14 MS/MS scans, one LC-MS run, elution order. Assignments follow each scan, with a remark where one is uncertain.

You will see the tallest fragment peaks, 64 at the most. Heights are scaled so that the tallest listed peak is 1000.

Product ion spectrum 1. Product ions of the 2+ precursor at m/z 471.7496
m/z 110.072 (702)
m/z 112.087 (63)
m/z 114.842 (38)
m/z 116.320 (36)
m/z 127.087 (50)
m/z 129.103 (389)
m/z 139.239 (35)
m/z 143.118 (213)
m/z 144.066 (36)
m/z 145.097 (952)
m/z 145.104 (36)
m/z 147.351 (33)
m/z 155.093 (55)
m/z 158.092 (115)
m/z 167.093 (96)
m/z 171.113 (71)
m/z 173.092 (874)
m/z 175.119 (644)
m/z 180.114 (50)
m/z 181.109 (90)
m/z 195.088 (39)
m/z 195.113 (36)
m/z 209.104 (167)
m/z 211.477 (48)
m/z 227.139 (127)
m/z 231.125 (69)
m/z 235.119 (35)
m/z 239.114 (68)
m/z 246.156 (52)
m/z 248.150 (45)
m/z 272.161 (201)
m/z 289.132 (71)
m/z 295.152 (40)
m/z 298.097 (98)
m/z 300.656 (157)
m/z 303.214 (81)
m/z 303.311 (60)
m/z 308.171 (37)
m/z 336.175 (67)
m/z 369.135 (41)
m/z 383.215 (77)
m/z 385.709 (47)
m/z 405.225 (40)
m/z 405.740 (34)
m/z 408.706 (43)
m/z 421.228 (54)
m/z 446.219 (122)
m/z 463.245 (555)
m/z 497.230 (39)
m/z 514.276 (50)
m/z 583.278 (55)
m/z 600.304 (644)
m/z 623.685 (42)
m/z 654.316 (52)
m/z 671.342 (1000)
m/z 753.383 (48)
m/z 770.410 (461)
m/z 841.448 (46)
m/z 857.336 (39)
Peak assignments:
175.119 → y1+
303.214 → y2+
463.245 → y3+
600.304 → y4+
300.656 → y4++
671.342 → y5+
336.175 → y5++
770.410 → y6+
385.709 → y6++
841.448 → y7+
421.228 → y7++
173.092 → b2+
272.161 → b3+
158.092 → y1-NH3+
446.219 → y3-NH3+
583.278 → y4-NH3+
654.316 → y5-NH3+
753.383 → y6-NH3+
145.097 → a2+
143.118 → internal AV-CO
171.113 → internal AV
181.109 → internal AH-CO
209.104 → internal AH
289.132 → internal C(cam)K
298.097 → internal HC(cam)
308.171 → internal VAH
369.135 → internal AHC(cam)
497.230 → internal AHC(cam)K
110.072 → Imm-H
112.087 → Imm-R-NH3
Candidate: TAVAHC(cam)KR
Est. probability: 0.99

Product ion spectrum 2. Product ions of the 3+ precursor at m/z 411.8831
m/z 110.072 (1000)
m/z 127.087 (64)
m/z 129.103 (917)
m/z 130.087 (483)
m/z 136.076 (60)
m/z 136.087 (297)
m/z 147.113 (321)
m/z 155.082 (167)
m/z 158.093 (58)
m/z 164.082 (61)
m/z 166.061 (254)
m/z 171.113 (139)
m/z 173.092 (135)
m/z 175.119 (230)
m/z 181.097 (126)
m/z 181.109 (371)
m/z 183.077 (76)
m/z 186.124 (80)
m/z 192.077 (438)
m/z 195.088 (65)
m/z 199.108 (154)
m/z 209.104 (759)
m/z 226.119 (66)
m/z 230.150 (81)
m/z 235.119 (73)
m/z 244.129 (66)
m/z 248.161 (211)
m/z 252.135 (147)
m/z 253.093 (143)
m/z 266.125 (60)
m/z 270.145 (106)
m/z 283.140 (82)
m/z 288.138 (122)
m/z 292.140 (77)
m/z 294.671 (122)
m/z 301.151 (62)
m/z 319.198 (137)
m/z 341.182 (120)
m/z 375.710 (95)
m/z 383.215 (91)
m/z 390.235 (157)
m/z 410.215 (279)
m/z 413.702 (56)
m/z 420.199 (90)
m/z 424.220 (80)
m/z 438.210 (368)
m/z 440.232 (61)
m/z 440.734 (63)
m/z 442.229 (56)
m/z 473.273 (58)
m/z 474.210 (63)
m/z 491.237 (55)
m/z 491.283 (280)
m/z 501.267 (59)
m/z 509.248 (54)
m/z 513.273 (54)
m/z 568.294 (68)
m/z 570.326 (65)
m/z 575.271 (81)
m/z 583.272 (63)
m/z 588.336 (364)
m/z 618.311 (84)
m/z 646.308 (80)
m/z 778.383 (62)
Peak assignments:
147.113 → y1+
248.161 → y2+
319.198 → y3+
390.235 → y4+
491.283 → y5+
588.336 → y6+
294.671 → y6++
513.273 → y10++
209.104 → b2+
266.125 → b3+
509.248 → b5+
646.308 → b6+
129.103 → y1-H2O+
130.087 → y1-NH3+
230.150 → y2-H2O+
473.273 → y5-H2O+
570.326 → y6-H2O+
491.237 → b5-H2O+
413.702 → b8-H2O++
181.109 → a2+
618.311 → a6+
155.082 → internal TA-H2O
171.113 → internal PT-CO
173.092 → internal TA
181.097 → internal PT-H2O
186.124 → internal GK
195.088 → internal HG
199.108 → internal PT
235.119 → internal HP
244.129 → internal KD
252.135 → internal PTA-H2O
253.093 → internal DH
270.145 → internal PTA
301.151 → internal GKD
341.182 → internal PTAA
438.210 → internal HGKD
442.229 → internal PTAAT
110.072 → Imm-H
Candidate: AHGKDHPTAATK
Est. probability: 0.99

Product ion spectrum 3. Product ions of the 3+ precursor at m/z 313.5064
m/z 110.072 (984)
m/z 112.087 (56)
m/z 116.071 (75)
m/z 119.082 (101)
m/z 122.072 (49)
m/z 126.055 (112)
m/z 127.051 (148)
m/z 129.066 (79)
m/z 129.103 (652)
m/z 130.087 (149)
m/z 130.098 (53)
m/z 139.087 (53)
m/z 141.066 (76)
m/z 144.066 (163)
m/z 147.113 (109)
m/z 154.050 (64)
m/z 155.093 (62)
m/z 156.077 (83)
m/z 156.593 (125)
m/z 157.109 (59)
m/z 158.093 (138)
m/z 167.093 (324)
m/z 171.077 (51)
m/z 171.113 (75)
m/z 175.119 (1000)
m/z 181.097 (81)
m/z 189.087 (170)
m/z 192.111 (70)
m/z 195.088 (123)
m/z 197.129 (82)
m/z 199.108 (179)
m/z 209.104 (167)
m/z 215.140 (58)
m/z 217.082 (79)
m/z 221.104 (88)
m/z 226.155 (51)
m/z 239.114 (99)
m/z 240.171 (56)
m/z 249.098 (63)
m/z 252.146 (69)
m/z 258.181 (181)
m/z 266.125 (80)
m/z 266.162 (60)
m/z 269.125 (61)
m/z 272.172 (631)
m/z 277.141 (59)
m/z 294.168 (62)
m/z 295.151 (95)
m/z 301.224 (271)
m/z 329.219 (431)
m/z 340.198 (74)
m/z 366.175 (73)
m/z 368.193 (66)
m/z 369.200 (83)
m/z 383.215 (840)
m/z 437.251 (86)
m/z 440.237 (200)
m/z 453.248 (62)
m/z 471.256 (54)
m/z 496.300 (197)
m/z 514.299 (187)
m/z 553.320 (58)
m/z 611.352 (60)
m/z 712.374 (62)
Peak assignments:
175.119 → y1+
156.593 → y2++
440.237 → y3+
553.320 → y4+
157.109 → y1-H2O+
158.093 → y1-NH3+
294.168 → y2-H2O+
295.151 → y2-NH3+
239.114 → b2-H2O+
110.072 → Imm-H
112.087 → Imm-R-NH3
Candidate: QQQLQHR selected as M+1
Est. probability: 0.50
Alternative assignments: QQQIQHR selected as M+1, 0.50

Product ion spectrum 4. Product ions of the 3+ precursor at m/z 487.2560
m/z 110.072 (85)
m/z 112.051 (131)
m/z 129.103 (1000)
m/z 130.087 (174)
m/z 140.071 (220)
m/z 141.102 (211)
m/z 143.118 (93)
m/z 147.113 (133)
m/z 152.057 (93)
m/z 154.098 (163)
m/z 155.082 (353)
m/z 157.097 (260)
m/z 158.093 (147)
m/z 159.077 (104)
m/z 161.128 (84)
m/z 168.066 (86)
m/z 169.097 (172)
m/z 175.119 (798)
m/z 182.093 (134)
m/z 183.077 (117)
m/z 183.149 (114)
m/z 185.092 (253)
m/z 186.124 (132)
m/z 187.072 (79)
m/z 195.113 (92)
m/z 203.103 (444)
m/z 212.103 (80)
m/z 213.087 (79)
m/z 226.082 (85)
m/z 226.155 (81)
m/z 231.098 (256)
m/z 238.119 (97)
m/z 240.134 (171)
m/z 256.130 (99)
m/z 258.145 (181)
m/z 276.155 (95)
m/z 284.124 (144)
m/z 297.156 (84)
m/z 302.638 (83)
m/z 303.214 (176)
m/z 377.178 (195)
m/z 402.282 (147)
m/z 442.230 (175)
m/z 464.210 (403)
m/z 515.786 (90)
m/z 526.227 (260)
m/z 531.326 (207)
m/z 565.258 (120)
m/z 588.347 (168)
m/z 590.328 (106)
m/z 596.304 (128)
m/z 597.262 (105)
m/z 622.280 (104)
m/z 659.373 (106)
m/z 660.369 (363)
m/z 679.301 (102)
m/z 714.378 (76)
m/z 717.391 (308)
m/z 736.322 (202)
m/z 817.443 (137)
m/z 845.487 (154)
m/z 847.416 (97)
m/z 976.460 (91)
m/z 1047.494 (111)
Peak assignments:
175.119 → y1+
303.214 → y2+
402.282 → y3+
531.326 → y4+
660.369 → y5+
845.487 → y6+
515.786 → y8++
158.093 → y1-NH3+
182.093 → b2-H2O+
183.077 → b2-NH3+
284.124 → b3-NH3+
526.227 → b5-H2O+
597.262 → b6-H2O+
Candidate: QATENAK(cam)EEVKR
Est. probability: 0.70

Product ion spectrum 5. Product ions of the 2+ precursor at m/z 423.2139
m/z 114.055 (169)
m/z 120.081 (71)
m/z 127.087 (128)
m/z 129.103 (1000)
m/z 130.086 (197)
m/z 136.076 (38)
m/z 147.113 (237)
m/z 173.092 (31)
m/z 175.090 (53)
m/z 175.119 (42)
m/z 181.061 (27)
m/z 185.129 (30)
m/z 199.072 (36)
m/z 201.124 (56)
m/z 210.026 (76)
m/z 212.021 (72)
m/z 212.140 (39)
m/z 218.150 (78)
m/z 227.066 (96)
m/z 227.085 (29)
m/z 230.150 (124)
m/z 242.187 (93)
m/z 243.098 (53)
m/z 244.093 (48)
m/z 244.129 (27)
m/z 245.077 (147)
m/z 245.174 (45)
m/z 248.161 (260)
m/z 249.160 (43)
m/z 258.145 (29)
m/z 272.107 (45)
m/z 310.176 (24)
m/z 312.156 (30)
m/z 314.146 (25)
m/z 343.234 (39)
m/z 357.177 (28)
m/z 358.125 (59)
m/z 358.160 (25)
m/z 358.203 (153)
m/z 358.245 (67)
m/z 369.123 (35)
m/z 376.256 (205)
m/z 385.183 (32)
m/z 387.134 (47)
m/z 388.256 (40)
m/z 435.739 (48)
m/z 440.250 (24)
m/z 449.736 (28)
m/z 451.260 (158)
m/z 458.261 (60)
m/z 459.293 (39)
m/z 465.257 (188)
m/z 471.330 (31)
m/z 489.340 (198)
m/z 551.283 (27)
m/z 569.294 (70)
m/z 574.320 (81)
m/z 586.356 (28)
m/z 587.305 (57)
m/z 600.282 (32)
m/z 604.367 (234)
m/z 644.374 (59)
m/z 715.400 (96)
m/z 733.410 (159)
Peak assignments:
147.113 → y1+
218.150 → y2+
388.256 → y4+
459.293 → y5+
230.150 → y5++
574.320 → y6+
272.107 → b2+
387.134 → b3+
129.103 → y1-H2O+
130.086 → y1-NH3+
201.124 → y2-NH3+
369.123 → b3-H2O+
Candidate: C(pyrocam)KDAGLAK
Est. probability: 0.75

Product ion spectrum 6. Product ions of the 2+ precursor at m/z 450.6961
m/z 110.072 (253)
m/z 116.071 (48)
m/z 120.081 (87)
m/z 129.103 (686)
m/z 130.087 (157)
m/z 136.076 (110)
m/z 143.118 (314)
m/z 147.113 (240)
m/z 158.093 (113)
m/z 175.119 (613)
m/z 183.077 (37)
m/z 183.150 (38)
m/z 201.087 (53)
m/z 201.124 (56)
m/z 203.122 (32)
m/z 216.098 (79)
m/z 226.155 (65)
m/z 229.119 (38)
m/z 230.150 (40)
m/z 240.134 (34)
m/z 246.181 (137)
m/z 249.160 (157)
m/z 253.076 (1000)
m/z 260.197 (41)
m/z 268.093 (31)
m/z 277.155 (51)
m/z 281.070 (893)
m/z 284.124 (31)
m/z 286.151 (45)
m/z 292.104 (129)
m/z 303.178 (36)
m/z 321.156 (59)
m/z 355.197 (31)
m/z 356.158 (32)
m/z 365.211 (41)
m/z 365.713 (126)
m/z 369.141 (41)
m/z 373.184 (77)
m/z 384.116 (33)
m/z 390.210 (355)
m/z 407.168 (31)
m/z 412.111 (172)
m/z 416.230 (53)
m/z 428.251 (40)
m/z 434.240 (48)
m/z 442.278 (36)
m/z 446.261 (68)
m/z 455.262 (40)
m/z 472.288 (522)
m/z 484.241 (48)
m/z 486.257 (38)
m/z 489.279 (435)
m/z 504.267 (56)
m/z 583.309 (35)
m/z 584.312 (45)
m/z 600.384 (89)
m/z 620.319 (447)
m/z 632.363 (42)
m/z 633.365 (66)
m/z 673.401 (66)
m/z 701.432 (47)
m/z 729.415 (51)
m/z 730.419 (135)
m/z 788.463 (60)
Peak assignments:
175.119 → y1+
303.178 → y2+
390.210 → y3+
489.279 → y4+
620.319 → y5+
281.070 → b2+
412.111 → b3+
158.093 → y1-NH3+
286.151 → y2-NH3+
373.184 → y3-NH3+
253.076 → a2+
384.116 → a3+
216.098 → internal SQ
110.072 → Imm-H
Candidate: C(pyrocam)HMVSQR
Est. probability: 0.75

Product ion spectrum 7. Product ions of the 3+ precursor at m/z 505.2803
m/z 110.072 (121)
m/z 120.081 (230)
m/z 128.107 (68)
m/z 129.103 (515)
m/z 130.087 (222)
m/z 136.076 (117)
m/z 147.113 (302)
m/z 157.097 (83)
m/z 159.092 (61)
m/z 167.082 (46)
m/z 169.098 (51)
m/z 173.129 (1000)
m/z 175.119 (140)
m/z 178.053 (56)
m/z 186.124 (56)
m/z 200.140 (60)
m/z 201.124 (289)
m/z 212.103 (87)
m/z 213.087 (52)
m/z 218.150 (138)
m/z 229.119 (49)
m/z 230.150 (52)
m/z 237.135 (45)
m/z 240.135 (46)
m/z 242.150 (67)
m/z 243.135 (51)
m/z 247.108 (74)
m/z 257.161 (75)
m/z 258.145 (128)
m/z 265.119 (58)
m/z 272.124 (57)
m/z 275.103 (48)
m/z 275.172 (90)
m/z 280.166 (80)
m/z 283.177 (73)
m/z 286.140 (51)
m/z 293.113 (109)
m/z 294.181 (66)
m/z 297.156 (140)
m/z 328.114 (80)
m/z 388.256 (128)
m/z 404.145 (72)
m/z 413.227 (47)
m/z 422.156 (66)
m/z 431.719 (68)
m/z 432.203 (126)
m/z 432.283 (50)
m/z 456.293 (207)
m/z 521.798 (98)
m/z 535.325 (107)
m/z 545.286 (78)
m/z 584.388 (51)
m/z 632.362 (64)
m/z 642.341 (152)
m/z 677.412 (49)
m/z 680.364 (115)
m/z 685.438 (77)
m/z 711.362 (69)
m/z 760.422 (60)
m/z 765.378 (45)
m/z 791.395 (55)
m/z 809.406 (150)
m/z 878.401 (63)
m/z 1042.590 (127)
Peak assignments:
147.113 → y1+
218.150 → y2+
432.283 → y4+
632.362 → y6+
760.422 → y7+
1042.590 → y9+
521.798 → y9++
157.097 → b2+
272.124 → b3+
130.087 → y1-NH3+
200.140 → y2-H2O+
201.124 → y2-NH3+
129.103 → a2+
286.140 → internal GDL
Candidate: VGDLSPK(cam)QAETLAK
Est. probability: 0.75

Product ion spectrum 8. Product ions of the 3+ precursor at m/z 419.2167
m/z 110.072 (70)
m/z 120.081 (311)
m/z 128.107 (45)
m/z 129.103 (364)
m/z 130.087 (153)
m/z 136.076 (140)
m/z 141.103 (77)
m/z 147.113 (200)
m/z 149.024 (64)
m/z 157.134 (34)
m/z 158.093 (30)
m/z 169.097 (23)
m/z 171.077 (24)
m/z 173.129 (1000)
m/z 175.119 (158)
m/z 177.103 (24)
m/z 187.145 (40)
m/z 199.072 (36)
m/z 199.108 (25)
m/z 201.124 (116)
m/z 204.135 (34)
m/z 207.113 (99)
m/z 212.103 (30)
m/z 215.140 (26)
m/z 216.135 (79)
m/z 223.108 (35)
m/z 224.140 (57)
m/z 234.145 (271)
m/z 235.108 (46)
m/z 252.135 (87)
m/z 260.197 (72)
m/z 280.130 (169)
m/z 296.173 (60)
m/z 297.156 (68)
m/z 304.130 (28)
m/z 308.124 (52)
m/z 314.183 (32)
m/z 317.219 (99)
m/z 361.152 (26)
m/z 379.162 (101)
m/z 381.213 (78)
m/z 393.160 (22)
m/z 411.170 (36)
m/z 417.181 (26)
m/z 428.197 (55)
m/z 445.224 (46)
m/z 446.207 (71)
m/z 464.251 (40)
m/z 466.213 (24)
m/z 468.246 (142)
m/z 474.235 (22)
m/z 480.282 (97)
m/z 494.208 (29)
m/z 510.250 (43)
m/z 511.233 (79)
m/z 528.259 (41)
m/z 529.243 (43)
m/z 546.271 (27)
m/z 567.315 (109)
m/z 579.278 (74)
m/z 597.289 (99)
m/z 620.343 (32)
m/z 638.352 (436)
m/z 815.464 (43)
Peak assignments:
147.113 → y1+
234.145 → y2+
381.213 → y3+
468.246 → y4+
597.289 → y5+
314.183 → b2+
445.224 → b3+
546.271 → b4+
129.103 → y1-H2O+
130.087 → y1-NH3+
216.135 → y2-H2O+
579.278 → y5-H2O+
296.173 → b2-H2O+
297.156 → b2-NH3+
428.197 → b3-NH3+
528.259 → b4-H2O+
529.243 → b4-NH3+
120.081 → Imm-F
Candidate: QK(cam)MTLESFSK
Est. probability: 0.50
Alternative assignments: (cam)-QKMTLESFSK, 0.25

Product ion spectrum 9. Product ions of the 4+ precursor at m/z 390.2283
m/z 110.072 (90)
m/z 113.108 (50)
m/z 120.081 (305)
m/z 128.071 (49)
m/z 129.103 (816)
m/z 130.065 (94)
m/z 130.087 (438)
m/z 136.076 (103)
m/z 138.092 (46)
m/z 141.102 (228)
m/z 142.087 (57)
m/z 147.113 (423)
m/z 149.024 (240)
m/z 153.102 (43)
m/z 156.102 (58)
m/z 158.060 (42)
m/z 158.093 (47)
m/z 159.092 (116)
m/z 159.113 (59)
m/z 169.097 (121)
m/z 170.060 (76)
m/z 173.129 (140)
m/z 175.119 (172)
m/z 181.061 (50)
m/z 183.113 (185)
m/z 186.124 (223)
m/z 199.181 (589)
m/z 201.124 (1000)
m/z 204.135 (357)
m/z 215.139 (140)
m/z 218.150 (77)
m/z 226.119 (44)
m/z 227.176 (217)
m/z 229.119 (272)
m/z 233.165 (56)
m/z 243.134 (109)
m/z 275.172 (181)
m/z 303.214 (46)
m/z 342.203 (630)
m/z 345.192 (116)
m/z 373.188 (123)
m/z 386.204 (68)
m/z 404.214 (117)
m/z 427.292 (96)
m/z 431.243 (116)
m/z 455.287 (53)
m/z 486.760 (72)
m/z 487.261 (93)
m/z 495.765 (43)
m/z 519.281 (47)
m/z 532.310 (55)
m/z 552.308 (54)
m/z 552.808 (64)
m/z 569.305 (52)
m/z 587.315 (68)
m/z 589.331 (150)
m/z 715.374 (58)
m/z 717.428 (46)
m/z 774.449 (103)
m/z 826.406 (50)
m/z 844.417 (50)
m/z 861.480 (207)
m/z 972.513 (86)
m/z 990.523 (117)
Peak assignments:
147.113 → y1+
218.150 → y2+
275.172 → y3+
138.092 → y3++
404.214 → y4+
589.331 → y5+
717.428 → y6+
774.449 → y7+
861.480 → y8+
431.243 → y8++
990.523 → y9+
495.765 → y9++
552.308 → y10++
227.176 → b2+
342.203 → b3+
455.287 → b4+
129.103 → y1-H2O+
130.087 → y1-NH3+
201.124 → y2-NH3+
386.204 → y4-H2O+
972.513 → y9-H2O+
486.760 → y9-H2O++
199.181 → a2+
427.292 → a4+
186.124 → internal GK
215.139 → internal IE-CO
229.119 → internal LD
243.134 → internal IE
552.808 → y10++ isotope
Candidate: ILDLIESGKK(cam)EGAK
Est. probability: 0.55
Alternative assignments: ILDLIESGK(cam)KEGAK, 0.20

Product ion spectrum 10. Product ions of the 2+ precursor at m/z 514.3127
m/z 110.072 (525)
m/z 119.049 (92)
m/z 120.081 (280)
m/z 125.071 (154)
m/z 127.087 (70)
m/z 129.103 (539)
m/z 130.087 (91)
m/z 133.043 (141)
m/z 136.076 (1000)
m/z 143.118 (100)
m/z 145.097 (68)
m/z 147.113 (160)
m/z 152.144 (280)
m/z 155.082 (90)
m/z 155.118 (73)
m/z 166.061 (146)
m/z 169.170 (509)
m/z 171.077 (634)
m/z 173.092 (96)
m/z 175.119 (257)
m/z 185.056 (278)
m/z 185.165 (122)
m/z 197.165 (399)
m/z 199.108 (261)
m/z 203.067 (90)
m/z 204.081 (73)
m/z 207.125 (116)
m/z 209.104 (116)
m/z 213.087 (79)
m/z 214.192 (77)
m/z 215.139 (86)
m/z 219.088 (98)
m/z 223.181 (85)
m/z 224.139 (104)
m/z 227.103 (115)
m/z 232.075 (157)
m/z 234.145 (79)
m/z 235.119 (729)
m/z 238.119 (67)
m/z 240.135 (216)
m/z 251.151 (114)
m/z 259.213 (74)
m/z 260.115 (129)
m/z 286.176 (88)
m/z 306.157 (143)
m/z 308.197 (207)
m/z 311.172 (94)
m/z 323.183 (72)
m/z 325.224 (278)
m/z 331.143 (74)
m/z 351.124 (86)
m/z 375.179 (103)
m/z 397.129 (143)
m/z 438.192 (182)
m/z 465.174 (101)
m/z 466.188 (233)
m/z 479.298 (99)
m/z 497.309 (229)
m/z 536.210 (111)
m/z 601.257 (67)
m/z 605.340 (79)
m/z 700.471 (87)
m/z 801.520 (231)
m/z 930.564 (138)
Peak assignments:
175.119 → y1+
700.471 → y6+
801.520 → y7+
930.564 → y8+
227.103 → b2+
199.108 → a2+
Candidate: PETSVLILR
Est. probability: 0.65

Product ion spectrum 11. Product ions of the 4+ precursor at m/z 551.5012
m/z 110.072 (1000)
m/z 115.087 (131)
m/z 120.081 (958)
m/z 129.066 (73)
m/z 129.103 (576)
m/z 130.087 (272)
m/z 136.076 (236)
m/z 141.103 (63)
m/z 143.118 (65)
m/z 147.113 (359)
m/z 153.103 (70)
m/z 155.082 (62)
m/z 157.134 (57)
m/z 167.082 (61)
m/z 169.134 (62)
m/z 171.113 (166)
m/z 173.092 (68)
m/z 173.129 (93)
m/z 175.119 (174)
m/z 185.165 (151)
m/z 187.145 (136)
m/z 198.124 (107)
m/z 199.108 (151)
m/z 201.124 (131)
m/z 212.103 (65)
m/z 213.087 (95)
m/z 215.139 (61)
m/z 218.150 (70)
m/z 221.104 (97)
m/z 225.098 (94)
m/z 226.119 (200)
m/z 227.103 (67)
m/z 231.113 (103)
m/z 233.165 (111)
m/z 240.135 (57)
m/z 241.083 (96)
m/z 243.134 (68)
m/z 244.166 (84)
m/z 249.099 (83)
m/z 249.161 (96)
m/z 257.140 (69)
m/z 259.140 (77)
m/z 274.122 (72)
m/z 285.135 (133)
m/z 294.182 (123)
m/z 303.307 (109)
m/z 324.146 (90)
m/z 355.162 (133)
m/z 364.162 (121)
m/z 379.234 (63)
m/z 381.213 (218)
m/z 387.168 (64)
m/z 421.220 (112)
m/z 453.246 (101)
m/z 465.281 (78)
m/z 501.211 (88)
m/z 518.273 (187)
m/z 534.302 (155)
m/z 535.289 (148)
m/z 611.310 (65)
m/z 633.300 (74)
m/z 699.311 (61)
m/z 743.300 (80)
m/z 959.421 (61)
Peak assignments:
147.113 → y1+
294.182 → y2+
381.213 → y3+
518.273 → y4+
633.300 → y5+
199.108 → b2+
129.103 → y1-H2O+
130.087 → y1-NH3+
959.421 → y8-NH3+
699.311 → b6-H2O+
171.113 → a2+
355.162 → internal PQE
364.162 → internal PEH
110.072 → Imm-H
120.081 → Imm-F
Candidate: TPQEFNPEHFLDDN(deam)HSFK
Est. probability: 0.85

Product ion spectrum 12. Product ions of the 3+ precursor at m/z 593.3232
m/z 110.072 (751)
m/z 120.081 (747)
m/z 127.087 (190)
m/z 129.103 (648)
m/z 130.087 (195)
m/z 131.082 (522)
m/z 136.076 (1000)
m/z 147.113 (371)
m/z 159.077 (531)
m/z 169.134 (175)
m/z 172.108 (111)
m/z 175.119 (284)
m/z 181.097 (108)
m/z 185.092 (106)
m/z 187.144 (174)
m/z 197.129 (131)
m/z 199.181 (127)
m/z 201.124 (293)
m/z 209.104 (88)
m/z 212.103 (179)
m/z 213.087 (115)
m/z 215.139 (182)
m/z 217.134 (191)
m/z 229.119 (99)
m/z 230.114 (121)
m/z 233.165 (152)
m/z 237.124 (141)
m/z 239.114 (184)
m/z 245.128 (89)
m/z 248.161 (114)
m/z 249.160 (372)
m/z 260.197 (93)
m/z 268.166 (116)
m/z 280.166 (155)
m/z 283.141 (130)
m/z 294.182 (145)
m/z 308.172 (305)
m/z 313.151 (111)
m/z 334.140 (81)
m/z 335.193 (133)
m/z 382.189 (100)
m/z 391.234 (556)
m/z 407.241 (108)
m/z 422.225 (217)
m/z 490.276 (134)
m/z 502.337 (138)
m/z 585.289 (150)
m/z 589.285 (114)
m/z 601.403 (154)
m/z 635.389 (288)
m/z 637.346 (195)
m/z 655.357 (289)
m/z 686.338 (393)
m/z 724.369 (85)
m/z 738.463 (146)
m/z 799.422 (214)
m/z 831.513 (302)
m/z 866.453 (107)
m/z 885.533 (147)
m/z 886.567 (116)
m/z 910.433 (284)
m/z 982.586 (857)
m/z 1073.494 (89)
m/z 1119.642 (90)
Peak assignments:
147.113 → y1+
248.161 → y2+
335.193 → y3+
422.225 → y4+
585.289 → y5+
686.338 → y6+
799.422 → y7+
308.172 → b3+
407.241 → b4+
655.357 → b6+
866.453 → b8+
490.276 → b9++
129.103 → y1-H2O+
130.087 → y1-NH3+
637.346 → b6-H2O+
110.072 → Imm-H
120.081 → Imm-F
136.076 → Imm-Y
Candidate: VAHVTFPNLITYSSTK
Est. probability: 0.99

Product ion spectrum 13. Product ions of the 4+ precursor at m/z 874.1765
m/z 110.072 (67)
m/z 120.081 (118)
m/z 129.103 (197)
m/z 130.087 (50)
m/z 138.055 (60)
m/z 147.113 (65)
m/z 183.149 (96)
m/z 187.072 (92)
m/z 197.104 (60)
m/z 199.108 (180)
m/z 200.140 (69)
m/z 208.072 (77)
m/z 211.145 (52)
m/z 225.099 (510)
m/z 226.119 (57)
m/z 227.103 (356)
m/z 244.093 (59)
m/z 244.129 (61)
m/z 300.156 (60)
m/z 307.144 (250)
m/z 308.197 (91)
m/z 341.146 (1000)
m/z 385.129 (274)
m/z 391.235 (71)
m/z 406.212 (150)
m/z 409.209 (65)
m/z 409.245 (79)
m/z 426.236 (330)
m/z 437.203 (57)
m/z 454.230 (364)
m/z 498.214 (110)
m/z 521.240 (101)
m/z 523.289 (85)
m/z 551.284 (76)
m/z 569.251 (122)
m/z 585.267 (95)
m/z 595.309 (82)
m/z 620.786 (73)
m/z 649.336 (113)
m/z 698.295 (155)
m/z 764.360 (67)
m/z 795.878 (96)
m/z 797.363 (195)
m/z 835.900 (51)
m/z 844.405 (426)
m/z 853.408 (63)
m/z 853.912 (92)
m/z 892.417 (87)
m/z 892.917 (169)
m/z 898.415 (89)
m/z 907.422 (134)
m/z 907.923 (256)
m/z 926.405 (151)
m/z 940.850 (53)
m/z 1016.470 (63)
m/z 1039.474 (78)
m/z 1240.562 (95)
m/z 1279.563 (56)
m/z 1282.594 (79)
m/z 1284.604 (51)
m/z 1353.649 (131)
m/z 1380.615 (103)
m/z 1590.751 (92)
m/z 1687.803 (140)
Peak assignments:
147.113 → y1+
307.144 → y2+
406.212 → y3+
521.240 → y4+
649.336 → y5+
764.360 → y6+
1279.563 → y11+
1380.615 → y12+
1590.751 → y14+
795.878 → y14++
1687.803 → y15+
844.405 → y15++
225.099 → b2+
385.129 → b3+
498.214 → b4+
569.251 → b5+
698.295 → b6+
797.363 → b7+
926.405 → b8+
585.267 → b10++
1240.562 → b11+
620.786 → b11++
1353.649 → b12+
129.103 → y1-H2O+
130.087 → y1-NH3+
835.900 → y15-NH3++
197.104 → a2+
898.415 → a8+
183.149 → internal IP-CO
187.072 → internal DA
199.108 → internal PE-CO
211.145 → internal IP
227.103 → internal PE
244.093 → internal EN
244.129 → internal KD
300.156 → internal AEV
308.197 → internal LPP
341.146 → internal PEN
409.245 → internal PPLT
454.230 → internal IPEN
551.284 → internal PENLP
110.072 → Imm-H
120.081 → Imm-F
Candidate: SHC(cam)IAEVEKDAIPENLPPLTAD(-h2o)FAEDKDVC(cam)K
Est. probability: 0.35
Alternative assignments: SHC(cam)IAEVEKDAIPENLPPLTADFAE(-h2o)DKDVC(cam)K, 0.35; SHC(cam)IAEVEKDAIPENLPPLT(-h2o)ADFAEDKDVC(cam)K, 0.10

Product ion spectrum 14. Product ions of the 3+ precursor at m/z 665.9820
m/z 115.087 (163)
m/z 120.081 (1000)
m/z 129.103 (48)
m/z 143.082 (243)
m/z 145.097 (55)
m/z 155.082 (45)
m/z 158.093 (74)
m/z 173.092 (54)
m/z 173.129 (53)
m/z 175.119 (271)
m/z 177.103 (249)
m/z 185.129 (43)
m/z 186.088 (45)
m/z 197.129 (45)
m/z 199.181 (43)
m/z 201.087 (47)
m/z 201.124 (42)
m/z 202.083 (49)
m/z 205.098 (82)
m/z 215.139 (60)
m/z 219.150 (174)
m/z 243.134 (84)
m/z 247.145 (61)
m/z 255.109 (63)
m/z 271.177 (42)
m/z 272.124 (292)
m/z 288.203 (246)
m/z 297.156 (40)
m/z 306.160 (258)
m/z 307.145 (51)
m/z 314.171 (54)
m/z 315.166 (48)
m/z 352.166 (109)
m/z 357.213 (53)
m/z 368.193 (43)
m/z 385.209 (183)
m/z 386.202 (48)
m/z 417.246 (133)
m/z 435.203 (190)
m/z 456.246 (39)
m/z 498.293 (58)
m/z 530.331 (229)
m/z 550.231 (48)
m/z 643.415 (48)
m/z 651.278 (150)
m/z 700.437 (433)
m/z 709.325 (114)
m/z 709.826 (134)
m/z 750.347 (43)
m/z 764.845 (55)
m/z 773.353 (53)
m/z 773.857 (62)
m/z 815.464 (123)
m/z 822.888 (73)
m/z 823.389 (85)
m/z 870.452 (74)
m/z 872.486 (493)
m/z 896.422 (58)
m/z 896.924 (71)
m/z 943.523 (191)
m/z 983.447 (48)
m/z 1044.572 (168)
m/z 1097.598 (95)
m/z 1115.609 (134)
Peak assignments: nothing assigned
Candidate: no reliable match

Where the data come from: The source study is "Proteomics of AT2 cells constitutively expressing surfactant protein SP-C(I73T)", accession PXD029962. Sampled organism(s): Mus musculus. The sample: strain: C57BL/6J; material: isolated lung alveolar type 2 cells; genotype: wild type (WT/CreERT). The digestion used trypsin. Instrument: Q Exactive HF (fragmentation by HCD).